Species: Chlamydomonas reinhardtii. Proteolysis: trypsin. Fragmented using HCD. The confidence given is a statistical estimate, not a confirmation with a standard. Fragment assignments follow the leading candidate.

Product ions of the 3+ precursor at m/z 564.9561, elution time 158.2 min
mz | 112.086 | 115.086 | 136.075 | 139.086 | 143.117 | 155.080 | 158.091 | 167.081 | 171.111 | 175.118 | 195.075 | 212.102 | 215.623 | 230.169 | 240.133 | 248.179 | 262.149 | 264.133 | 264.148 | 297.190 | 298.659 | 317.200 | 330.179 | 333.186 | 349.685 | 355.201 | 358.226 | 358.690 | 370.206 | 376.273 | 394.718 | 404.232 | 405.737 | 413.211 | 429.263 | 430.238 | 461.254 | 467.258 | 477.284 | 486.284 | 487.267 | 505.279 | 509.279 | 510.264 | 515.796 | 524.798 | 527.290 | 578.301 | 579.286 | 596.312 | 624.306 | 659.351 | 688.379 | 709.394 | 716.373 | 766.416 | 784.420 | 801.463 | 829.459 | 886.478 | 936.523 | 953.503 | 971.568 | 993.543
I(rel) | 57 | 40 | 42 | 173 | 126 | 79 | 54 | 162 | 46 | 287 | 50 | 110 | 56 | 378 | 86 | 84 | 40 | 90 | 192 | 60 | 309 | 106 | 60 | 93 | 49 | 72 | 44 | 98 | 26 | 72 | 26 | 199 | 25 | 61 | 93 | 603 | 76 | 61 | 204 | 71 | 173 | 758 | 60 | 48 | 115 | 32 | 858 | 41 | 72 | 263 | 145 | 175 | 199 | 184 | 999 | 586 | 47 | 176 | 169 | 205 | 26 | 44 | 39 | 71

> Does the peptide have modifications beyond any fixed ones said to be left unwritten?
Yes, as follows: a TMT 6/10/11-plex tag on the N-terminus and phosphorylation on S10.

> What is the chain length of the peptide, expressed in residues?
Its length is 15 residues.

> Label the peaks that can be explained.
175.12  y1+ +R
262.15  y2+ +S
333.19  y3+ +A
430.24  y4+ +P
215.62  y4++
527.29  y5+ +P
264.15  y5++
317.20  b1+ +(+229.16)-S
404.23  b2+ +S
505.28  b3+ +T
659.35  b5+ +PG
716.37  b6+ +G
829.46  b7+ +L
886.48  b8+ +G
158.09  y1-NH3+
413.21  y4-NH3+
509.28  y5-H2O+
510.26  y5-NH3+
596.31  y6-H3PO4+
298.66  y6-H3PO4++
709.39  y7-H3PO4+
355.20  y7-H3PO4++
766.42  y8-H3PO4+
936.52  y10-H3PO4+
993.54  y11-H3PO4+
487.27  b3-H2O+
477.28  a3+
688.38  a6+
801.46  a7+
143.12  internal GL-CO
155.08  internal PG
171.11  internal GL
212.10  internal PGG
112.09  R-NH3 immonium
230.17  tag ion

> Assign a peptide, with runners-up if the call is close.
(+229.16)-SSTPGGLGLS(+79.97)PPASR, probability 0.99

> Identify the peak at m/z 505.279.
The ion observed at m/z 505.279 is b3+. It represents the first 3 residues (SST), charge 1+.

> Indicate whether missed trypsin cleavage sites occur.
No.

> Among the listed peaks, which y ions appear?
y1, y2, y3, y4 and y5.